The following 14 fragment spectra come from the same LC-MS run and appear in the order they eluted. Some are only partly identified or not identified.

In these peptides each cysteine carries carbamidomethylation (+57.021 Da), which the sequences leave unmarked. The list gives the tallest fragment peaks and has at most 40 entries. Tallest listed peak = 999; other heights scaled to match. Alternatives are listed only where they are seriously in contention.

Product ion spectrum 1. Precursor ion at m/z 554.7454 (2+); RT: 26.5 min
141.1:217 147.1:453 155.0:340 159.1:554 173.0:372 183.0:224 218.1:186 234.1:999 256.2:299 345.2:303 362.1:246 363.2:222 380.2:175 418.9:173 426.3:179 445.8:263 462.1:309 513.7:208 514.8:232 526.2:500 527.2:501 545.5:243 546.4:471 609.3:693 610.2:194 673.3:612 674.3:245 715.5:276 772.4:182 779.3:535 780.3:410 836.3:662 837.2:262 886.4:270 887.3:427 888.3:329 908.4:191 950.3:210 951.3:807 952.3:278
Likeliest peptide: EAEGLM(ox)DEAK
Estimated probability: 99%
Formula: C44H73N11O20S; Calculated mass: 1107.4754 Da; Explained intensity: 27%; Backbone bonds with an ion: 7 of 9; Neutral mass: 1107.476 Da
Fragment ions: 609.3 y5, 779.3 y7, 147.1 y1, 173.0 a2, 462.1 y4, 445.8 y8-18(2+), 362.1 y6(2+), 545.5 parent-18(2+), 183.0 b2-18, 610.2 y5 13C, 908.4 y8, 218.1 y2

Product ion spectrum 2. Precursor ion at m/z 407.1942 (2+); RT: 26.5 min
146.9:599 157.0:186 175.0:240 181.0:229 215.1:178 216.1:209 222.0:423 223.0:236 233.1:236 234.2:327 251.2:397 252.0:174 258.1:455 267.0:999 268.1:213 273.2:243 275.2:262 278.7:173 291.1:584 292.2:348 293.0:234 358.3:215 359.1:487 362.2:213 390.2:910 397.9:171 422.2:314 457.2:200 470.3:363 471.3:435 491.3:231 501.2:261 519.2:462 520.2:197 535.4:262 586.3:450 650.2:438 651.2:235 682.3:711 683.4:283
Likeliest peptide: MYEVGSK
Estimated probability: 99%
Formula: C35H56N8O12S; Calculated mass: 812.3738 Da; Explained intensity: 40%; Backbone bonds with an ion: 6 of 6; Neutral mass: 812.374 Da
Fragment ions: 267.0 a2, 390.2 y4, 682.3 y6, 146.9 y1, 291.1 y3, 519.2 y5, 234.2 y2, 683.4 y6 13C, 501.2 y5-18, 216.1 y2-18, 520.2 y5 13C

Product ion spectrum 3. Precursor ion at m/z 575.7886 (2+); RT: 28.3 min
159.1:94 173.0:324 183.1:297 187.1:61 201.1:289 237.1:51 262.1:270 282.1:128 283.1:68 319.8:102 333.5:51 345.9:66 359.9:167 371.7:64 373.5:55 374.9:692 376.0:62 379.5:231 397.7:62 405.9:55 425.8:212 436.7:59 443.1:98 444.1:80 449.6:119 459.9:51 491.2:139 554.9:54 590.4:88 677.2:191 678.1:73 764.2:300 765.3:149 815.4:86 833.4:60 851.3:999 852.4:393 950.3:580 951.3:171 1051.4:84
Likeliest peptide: VTVSSSVNDSR
Estimated probability: 99%
Formula: C45H79N15O20; Calculated mass: 1149.5626 Da; Explained intensity: 63%; Backbone bonds with an ion: 8 of 10; Neutral mass: 1149.563 Da
Fragment ions: 851.3 y8, 950.3 y9, 852.4 y8 13C, 173.0 a2, 764.2 y7, 183.1 b2-18, 201.1 b2, 262.1 y2, 677.2 y6, 951.3 y9 13C, 765.3 y7 13C, 491.2 y4, 282.1 b3-18, 590.4 y5, 1051.4 y10, 678.1 y6 13C, 833.4 y8-18

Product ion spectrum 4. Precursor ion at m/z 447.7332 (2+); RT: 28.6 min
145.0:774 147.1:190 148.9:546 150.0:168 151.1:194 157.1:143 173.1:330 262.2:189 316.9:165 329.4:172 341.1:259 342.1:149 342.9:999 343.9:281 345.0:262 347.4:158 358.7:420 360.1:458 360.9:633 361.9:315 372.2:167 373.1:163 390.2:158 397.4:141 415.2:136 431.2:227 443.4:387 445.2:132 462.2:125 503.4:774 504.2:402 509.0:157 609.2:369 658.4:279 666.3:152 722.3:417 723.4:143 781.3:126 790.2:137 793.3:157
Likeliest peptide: TALM(ox)DTVK
Estimated probability: 99%
Formula: C37H67N9O14S; Calculated mass: 893.4528 Da; Explained intensity: 27%; Backbone bonds with an ion: 6 of 7; Neutral mass: 893.452 Da
Fragment ions: 145.0 a2, 722.3 y6, 609.2 y5, 173.1 b2, 147.1 y1, 347.4 y3, 793.3 y7, 723.4 y6 13C, 397.4 y7(2+), 415.2 b4-18, 445.2 y4-17, 462.2 y4

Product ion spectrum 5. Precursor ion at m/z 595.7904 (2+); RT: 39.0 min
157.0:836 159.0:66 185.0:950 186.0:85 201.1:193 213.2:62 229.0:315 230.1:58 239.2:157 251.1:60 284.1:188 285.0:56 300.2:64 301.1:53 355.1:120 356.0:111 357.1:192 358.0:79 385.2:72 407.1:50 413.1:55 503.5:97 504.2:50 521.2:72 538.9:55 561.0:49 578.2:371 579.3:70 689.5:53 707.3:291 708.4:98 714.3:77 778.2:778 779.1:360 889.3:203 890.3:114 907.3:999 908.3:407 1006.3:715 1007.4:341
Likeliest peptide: ALVEAEGNMEK
Estimated probability: 99%
Formula: C49H83N13O19S; Calculated mass: 1189.5649 Da; Explained intensity: 78%; Backbone bonds with an ion: 7 of 10; Neutral mass: 1189.566 Da
Fragment ions: 907.3 y8, 185.0 b2, 157.0 a2, 778.2 y7, 1006.3 y9, 908.3 y8 13C, 578.2 y5, 779.1 y7 13C, 1007.4 y9 13C, 707.3 y6, 889.3 y8-18, 284.1 b3, 708.4 y6 13C, 503.5 y9(2+), 385.2 a4, 521.2 y4, 579.3 y5 13C, 413.1 b4, 504.2 y4-17, 407.1 y3

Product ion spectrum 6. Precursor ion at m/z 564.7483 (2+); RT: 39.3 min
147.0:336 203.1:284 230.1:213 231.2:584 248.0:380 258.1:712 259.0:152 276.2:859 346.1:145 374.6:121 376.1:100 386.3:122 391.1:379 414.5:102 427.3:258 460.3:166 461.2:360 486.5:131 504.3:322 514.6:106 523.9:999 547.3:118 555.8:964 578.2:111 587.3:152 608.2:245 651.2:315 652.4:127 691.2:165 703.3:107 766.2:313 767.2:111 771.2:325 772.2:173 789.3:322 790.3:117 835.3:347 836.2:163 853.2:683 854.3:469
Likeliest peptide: QFSDM(ox)IDEK
Estimated probability: 99%
Formula: C47H73N11O19S; Calculated mass: 1127.4805 Da; Explained intensity: 51%; Backbone bonds with an ion: 6 of 8; Neutral mass: 1127.482 Da
Fragment ions: 555.8 parent-18(2+), 276.2 y2 or b2, 258.1 b2-18, 853.2 y7 or b7, 248.0 a2, 391.1 y3, 147.0 y1, 504.3 y4, 651.2 y5, 766.2 y6, 427.3 y7(2+), 608.2 b5-17, 346.1 b3-17, 652.4 y5 13C, 767.2 y6 13C

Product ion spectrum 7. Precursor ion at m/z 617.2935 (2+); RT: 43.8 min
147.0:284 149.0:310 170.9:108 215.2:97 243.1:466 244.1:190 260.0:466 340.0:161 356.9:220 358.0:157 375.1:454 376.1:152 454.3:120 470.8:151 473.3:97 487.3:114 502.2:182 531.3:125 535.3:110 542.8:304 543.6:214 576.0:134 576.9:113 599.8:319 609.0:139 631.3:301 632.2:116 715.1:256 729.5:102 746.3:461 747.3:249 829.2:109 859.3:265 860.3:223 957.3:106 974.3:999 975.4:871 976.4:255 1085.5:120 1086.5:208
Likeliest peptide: MQDLDENQLK
Estimated probability: 99%
Formula: C50H84N14O20S; Calculated mass: 1232.5707 Da; Explained intensity: 54%; Backbone bonds with an ion: 5 of 9; Neutral mass: 1232.572 Da
Fragment ions: 974.3 b8 or y8, 243.1 y2-17 or b2-17, 260.0 b2 or y2, 746.3 y6, 375.1 b3, 542.8 y9-18(2+), 631.3 y5, 147.0 y1, 859.3 y7, 715.1 b6-17, 747.3 y6 13C, 502.2 y4, 376.1 b3 13C, 1085.5 y9-17, 632.2 y5 13C, 829.2 b7-17, 957.3 y8-17 or b8-17

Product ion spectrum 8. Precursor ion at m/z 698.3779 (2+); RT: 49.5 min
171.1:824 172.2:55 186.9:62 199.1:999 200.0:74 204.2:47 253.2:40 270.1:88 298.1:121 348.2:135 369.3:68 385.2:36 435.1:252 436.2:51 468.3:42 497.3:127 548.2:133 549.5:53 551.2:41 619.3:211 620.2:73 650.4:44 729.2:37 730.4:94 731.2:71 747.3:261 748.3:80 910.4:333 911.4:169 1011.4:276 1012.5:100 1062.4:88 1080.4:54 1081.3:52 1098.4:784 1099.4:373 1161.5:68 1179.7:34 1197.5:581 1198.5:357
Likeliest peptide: VVVSTYQAISGSGK
Estimated probability: 99%
Formula: C61H102N16O21; Calculated mass: 1394.7405 Da; Explained intensity: 91%; Backbone bonds with an ion: 10 of 13; Neutral mass: 1394.741 Da
Fragment ions: 199.1 b2, 171.1 a2, 1098.4 y11, 1197.5 y12, 1099.4 y11 13C, 1198.5 y12 13C, 910.4 y9, 1011.4 y10, 747.3 y8, 435.1 y5, 619.3 y7, 911.4 y9 13C, 348.2 y4, 548.2 y6, 497.3 y10-18(2+), 298.1 b3, 1012.5 y10 13C, 730.4 y8-17, 270.1 a3, 748.3 y8 13C, 620.2 y7 13C, 186.9 y2-17, 1080.4 y11-18, 436.2 y5 13C, 204.2 y2, 468.3 b5-18, 729.2 y8-18, 385.2 b4, 1179.7 y12-18

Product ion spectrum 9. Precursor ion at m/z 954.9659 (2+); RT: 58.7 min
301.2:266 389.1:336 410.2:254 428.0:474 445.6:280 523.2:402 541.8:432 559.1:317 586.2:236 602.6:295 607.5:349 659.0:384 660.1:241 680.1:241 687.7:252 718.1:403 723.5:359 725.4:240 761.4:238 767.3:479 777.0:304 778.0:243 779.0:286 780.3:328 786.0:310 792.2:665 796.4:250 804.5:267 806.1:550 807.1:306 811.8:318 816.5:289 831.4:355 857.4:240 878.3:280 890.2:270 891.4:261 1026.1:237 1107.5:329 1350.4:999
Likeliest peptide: ENTTIENSTIM(ox)NGVEIK
Estimated probability: 90%
Formula: C78H133N21O32S; Calculated mass: 1907.9146 Da; Explained intensity: 29%; Backbone bonds with an ion: 6 of 16; Neutral mass: 1907.917 Da
Fragment ions: 1350.4 y12, 806.1 y7, 428.0 b4-18, 659.0 y6, 389.1 y3, 1107.5 y10, 559.1 b5, 807.1 y7 13C, 890.2 y16(2+)

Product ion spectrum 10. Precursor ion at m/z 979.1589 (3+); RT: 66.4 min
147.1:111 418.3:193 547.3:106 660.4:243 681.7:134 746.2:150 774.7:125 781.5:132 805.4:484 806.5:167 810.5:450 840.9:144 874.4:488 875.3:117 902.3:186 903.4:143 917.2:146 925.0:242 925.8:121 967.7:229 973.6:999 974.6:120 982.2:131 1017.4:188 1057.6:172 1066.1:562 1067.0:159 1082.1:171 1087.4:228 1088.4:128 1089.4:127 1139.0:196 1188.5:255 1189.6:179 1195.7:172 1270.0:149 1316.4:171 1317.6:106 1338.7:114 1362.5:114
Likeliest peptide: WPIHRDPPAYEEQQTNAEILETGIK
Estimated probability: 99%
Formula: C131H199N35O42; Calculated mass: 2934.4512 Da; Explained intensity: 65%; Backbone bonds with an ion: 15 of 24; Neutral mass: 2934.455 Da
Fragment ions: 1066.1 y19(2+), 874.4 b14(2+), 805.4 b6, 810.5 b13(2+), 1188.5 y11, 660.4 y6, 1087.4 y10, 1139.0 b19(2+), 418.3 y4, 1017.4 y18(2+) or b17(2+), 902.3 y8 or b7, 1189.6 y11 13C, 1316.4 y12, 1082.1 b18(2+), 806.5 b6 13C, 746.2 b12(2+), 1270.0 y22(2+), 917.2 y24(3+), 681.7 b11(2+), 982.2 b16(2+), 1088.4 y10 13C, 1338.7 b23(2+), 1362.5 b11, 147.1 y1, 547.3 y5, 1317.6 y12 13C

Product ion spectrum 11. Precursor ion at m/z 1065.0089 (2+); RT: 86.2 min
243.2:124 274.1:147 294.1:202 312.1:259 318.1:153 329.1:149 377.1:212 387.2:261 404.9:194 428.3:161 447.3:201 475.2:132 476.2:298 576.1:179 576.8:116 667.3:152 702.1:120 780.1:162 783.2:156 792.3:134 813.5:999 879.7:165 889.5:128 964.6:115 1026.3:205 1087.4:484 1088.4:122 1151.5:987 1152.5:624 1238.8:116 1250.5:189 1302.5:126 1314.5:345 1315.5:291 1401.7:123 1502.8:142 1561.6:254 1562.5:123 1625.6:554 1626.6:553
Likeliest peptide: GESMVPTLYPNDYLIM(ox)NR
Estimated probability: 90%
Formula: C93H145N23O30S2; Calculated mass: 2127.9969 Da; Explained intensity: 57%; Backbone bonds with an ion: 6 of 17; Neutral mass: 2128.003 Da
Fragment ions: 813.5 y13(2+), 1151.5 y9, 1152.5 y9 13C, 1625.6 y13, 1626.6 y13 13C, 1314.5 y10, 476.2 a5, 1315.5 y10 13C, 387.2 b4-18, 377.1 a4, 404.9 b4, 576.1 y9(2+), 274.1 b3, 702.1 b7

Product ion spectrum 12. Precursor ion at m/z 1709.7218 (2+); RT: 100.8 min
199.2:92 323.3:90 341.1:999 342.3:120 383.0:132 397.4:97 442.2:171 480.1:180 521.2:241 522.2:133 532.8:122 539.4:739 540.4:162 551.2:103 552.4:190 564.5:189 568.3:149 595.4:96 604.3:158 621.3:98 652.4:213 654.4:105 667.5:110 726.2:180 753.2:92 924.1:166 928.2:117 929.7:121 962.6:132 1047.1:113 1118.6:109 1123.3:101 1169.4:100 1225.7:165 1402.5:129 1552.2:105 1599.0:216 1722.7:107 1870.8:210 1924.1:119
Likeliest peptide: GFISGGYDSEDYEEFDEYEEEEFLPTPPK
Estimated probability: 60%
Neutral mass: 3417.429 Da
Fragment ions: 341.1 y3, 539.4 y5, 521.2 y5-18, 652.4 y6, 442.2 y4, 540.4 y5 13C, 1402.5 b13-18, 928.2 y8, 1722.7 y14, 654.4 a7, 1169.4 y10-17

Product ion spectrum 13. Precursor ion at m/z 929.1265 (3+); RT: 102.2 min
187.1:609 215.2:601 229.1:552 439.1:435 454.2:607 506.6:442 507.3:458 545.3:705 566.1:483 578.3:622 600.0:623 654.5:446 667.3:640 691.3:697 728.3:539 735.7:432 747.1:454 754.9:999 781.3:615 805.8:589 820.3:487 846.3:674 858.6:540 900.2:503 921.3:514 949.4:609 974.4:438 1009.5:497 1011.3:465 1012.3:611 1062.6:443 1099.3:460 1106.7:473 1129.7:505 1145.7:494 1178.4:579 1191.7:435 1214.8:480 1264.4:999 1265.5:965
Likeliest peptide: TIQGSTSGNLFGTGSLSDIEELASLCK
Estimated probability: 90%
Formula: C117H193N31O45S; Calculated mass: 2784.3488 Da; Explained intensity: 29%; Backbone bonds with an ion: 9 of 26; Neutral mass: 2784.358 Da
Fragment ions: 1264.4 y11 or b13, 691.3 y6, 846.3 b9, 578.3 y5, 187.1 a2, 949.4 y8, 215.2 b2, 820.3 y7, 1099.3 y21(2+), 507.3 y4, 1062.6 y9

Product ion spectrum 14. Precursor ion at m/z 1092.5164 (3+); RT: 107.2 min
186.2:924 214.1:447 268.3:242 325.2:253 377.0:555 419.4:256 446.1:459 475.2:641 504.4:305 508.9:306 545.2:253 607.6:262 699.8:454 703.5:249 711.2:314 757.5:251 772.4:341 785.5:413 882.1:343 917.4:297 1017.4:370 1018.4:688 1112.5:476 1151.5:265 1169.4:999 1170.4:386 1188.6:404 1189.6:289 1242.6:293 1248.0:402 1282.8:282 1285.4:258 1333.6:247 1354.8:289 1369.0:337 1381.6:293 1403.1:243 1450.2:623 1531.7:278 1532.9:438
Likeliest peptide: NVYYATDDGSFGFHGMVTALLEDLVNNQGK
Estimated probability: 90%
Formula: C145H215N37O48S; Calculated mass: 3274.5241 Da; Explained intensity: 38%; Backbone bonds with an ion: 10 of 29; Neutral mass: 3274.527 Da
Fragment ions: 1450.2 y27(2+), 377.0 b3, 1112.5 y10-17, 446.1 y4, 214.1 b2, 1017.4 b19(2+), 882.1 b16(2+), 772.4 y7, 1369.0 y26(2+), 508.9 y9(2+), 1242.6 y11, 1282.8 y24(2+), 1531.7 y28(2+), 607.6 y17-18(3+), 757.5 y14(2+), 1333.6 y25(2+)

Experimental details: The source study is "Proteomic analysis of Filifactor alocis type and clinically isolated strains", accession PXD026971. Sample organism: Filifactor alocis. Proteins were cut into peptides with trypsin. Spectra were acquired by HCD fragmentation; the instrument was Orbitrap Fusion. Low-resolution MS/MS; allow 0.5 m/z on fragment masses.